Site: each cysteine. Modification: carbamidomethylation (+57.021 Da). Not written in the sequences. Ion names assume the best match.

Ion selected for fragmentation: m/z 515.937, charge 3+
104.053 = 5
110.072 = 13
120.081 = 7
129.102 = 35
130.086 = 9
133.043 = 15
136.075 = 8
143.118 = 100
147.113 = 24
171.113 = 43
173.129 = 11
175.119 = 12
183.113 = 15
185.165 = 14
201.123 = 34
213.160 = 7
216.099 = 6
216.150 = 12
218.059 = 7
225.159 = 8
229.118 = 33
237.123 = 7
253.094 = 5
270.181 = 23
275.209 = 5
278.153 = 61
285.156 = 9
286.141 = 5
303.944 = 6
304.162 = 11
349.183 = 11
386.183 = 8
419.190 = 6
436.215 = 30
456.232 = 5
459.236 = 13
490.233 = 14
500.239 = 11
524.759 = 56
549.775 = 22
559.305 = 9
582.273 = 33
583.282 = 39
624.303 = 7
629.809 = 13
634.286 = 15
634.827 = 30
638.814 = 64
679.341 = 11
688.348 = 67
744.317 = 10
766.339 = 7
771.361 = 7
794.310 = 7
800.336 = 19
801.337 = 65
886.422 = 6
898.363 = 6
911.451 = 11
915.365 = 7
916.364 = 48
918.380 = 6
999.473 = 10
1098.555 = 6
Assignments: 147.113 y1; 278.153 y2; 490.233 y4; 911.451 y8; 456.232 y8²⁺; 524.759 y9²⁺; 582.273 y10²⁺; 638.814 y11²⁺; 688.348 y12²⁺; 459.236 y12³⁺; 171.113 b2; 270.181 b3; 634.827 b12²⁺; 129.102 y1-H2O; 130.086 y1-NH3; 629.809 y11-H2O²⁺; 679.341 y12-H2O²⁺; 143.118 a2; 185.165 int. LV-CO; 213.160 int. LV; 253.094 int. DH; 104.053 M immonium; 110.072 H immonium
First choice: GLVLDHGARHPDMK
Conf.: high
Other possibilities: -
Mods: none
Theoretical neutral mass: 1544.7882 Da
Matched intensity: 53%
Backbone bonds with an ion: 8 of 13
Protein match: T-complex protein 1 subunit zeta (Cct6a, P80317)
Location: 209-222
Taxon: Mus musculus
Stretches of unproven order: G1-L2, G7-H10, P11-D12
Further peaks fit a co-eluting peptide: LDGCFSSSR (2+, m/z 514.73): 175.119 y1; 229.118 b2; 286.141 b3; 349.183 y3; 436.215 y4; 583.282 y5; 800.336 y7; 915.365 y8

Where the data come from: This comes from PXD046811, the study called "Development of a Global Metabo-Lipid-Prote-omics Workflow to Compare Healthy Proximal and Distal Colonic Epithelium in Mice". Material from Mus musculus was analysed. Digest: trypsin. For these measurements the instrument was Q Exactive HF-X and fragmentation was done by HCD.